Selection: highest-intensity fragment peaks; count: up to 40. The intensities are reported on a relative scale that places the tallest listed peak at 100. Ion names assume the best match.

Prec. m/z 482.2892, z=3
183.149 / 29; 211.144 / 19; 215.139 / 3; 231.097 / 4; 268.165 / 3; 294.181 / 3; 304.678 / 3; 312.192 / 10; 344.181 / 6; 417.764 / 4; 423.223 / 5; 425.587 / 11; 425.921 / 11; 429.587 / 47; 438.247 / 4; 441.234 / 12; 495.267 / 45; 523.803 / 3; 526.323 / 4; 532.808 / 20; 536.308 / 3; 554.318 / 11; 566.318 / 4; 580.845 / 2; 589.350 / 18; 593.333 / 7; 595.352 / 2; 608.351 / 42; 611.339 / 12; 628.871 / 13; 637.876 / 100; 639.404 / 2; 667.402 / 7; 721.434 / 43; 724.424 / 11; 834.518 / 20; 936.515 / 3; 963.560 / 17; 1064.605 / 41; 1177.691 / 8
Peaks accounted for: 608.351 y5, 304.678 y5^2, 721.434 y6 +L, 834.518 y7 +L, 417.764 y7^2, 312.192 b3 +TPL, 611.339 b5 +LE(+57.02), 724.424 b6 +L, 294.181 b3-H2O, 593.333 b5-H2O, 526.323 internal-LLE(+57.02)L
Candidates, best first:
#1 TPLLE(+57.02)LLNPLHK [unlikely]
Neutral mass: 1443.846 Da

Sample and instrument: Taxonomy: Arabidopsis thaliana. Purified TPLATE complex crosslinked with DSSO in solution, reduced, alkylated, Trypsin/LysC digested; nanoLC on 50 cm μPAC C18 column, Orbitrap Fusion Lumos data-dependent acquisition with stepped HCD. The proteins underwent trypsin digestion.